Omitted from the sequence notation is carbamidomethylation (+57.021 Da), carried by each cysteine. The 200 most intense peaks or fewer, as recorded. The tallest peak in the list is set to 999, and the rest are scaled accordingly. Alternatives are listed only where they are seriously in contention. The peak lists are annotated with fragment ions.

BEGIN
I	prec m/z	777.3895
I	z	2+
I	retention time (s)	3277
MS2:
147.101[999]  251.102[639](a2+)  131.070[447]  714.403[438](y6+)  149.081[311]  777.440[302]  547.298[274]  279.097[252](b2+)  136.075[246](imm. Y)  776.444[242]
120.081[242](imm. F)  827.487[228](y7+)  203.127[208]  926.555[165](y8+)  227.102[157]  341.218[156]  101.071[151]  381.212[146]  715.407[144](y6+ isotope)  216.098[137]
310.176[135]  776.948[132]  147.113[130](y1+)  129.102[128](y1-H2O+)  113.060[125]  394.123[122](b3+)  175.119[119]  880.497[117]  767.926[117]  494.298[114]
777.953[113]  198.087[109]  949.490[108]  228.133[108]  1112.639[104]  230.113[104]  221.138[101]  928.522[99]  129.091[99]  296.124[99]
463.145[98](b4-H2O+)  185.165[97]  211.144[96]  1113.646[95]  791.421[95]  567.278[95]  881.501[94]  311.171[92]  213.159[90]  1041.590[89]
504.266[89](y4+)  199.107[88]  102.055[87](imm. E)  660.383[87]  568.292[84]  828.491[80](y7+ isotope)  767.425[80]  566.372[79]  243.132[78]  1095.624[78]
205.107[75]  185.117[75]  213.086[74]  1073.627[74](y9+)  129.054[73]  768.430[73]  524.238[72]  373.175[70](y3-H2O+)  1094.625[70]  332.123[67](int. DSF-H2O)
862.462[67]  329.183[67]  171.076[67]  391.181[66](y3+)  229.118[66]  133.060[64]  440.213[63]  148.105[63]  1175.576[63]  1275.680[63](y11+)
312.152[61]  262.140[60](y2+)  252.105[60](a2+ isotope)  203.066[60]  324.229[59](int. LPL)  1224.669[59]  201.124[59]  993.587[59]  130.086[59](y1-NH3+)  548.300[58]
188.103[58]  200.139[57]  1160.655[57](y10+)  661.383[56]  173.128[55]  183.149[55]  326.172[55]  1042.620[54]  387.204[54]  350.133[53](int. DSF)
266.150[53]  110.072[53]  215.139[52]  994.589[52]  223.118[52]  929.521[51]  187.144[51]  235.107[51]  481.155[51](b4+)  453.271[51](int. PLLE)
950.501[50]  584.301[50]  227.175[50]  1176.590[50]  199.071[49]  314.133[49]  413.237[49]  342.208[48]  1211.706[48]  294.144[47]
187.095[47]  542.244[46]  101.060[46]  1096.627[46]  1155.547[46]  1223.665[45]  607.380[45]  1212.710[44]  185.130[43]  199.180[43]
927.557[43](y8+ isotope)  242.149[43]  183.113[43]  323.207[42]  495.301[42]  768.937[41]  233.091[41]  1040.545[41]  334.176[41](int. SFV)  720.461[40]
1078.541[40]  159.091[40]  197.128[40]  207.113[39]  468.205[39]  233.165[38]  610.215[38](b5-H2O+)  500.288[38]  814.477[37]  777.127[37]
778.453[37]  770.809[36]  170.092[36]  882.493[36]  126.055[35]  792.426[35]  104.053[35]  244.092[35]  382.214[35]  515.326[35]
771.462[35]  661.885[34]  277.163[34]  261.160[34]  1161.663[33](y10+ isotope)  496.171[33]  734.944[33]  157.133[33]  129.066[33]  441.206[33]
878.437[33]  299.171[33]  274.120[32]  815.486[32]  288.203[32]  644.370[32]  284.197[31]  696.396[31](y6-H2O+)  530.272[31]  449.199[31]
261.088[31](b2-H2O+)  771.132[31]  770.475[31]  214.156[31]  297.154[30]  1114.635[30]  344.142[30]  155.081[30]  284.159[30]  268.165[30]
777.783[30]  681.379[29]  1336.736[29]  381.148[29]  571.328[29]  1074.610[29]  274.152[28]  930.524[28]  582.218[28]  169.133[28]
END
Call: DYDSFVLPLLEDK 99%
Formula: C72H108N14O24
Calculated mass: 1552.7661 Da
Error: -1.1 ppm
Matched intensity: 25%
Source protein: Twinfilin-1 (TWF1, Q12792)
Residues: 52-64
Observed mass: 1552.764 Da

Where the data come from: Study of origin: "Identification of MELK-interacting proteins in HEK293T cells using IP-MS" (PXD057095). This one is from Homo sapiens. The digestion used trypsin. Note that the data were acquired on Q Exactive HF with HCD fragmentation.